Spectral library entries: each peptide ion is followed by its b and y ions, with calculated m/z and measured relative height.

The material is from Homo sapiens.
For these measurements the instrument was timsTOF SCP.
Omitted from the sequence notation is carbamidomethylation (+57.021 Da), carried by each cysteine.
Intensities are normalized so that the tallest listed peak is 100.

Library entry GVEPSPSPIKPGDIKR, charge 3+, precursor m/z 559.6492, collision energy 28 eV
286.140	16	b3
303.214	23	y2
463.793	29	y8²⁺
512.319	18	y9²⁺
531.325	14	y4
604.362	100	y11²⁺
647.878	23	y12²⁺
685.399	29	y6
696.404	30	y13²⁺
751.914	22	b15²⁺
760.925	20	y14²⁺
813.494	22	y7

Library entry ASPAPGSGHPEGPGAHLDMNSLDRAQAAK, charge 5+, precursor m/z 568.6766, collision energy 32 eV
218.150	54	y2
289.187	60	y3
327.166	66	b4
417.246	77	y4
481.241	53	b6
602.809	75	y11²⁺
625.294	100	b8
644.384	36	y6
660.322	55	y12²⁺
716.864	66	y13²⁺
759.411	38	y7
785.394	91	y14²⁺
849.423	6	y16²⁺
872.495	48	y8
926.460	46	y18²⁺
959.527	53	y9
990.981	75	y19²⁺
1039.508	52	y20²⁺
1073.570	31	y10
1319.637	42	y12

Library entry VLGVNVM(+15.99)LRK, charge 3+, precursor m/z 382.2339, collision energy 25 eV
416.298	82	y3
438.260	74	y7²⁺
466.771	100	y8²⁺
523.313	69	y9²⁺
563.333	66	y4
662.402	51	y5
776.445	61	y6